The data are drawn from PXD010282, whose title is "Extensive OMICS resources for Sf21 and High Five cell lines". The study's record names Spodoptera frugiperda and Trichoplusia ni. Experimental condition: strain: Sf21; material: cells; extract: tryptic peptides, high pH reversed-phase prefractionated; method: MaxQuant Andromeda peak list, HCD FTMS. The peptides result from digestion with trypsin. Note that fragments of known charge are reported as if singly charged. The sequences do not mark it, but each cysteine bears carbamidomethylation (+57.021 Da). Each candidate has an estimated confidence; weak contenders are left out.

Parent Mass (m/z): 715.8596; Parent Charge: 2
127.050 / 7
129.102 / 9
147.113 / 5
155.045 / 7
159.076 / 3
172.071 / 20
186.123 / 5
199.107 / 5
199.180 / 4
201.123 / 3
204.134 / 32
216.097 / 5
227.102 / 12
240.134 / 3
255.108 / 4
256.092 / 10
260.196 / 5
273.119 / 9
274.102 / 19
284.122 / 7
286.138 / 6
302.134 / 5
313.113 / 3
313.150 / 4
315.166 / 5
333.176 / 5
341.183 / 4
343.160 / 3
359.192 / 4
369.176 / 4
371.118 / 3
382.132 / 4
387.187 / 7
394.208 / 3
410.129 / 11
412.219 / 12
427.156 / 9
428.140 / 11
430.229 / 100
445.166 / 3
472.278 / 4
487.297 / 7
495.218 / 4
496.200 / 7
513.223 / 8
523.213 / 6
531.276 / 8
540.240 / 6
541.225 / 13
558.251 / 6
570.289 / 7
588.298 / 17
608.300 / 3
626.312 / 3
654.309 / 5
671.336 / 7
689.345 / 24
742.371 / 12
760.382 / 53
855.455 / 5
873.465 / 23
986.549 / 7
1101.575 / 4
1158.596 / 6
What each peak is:
y1 147.113
y2 204.134
y3 333.176
y4 430.229
y5 531.276
y6 588.298
y7 689.345
y8 760.382
y9 873.465
y10 986.549
y11 1101.575
y12 1158.596
b2 172.071
b3 273.119
b5 445.166
b6 558.251
b7 671.336
b8 742.371
y1-H2O 129.102
y2-H2O 186.123
y3-H2O 315.166
y4-H2O 412.219
y6-H2O 570.289
y9-H2O 855.455
b2-NH3 155.045
b3-H2O 255.108
b3-NH3 256.092
b4-NH3 313.113
b5-H2O 427.156
b5-NH3 428.140
b6-H2O 540.240
b6-NH3 541.225
b7-NH3 654.309
TG internal 159.076
TP internal 199.107
NT internal 216.097
PE internal 227.102
TGD internal 274.102
PEG internal 284.122
GDL internal 286.138
TGDL internal 387.187
Proposed sequence: GNTGDLIATGTPEGK
Reliability: very strong
Mods: none | Error: -0.2 ppm | Explained intensity: 82% | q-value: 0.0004 | Measured neutral mass: 1429.705 Da | Order not fixed by the main ion series: G1-N2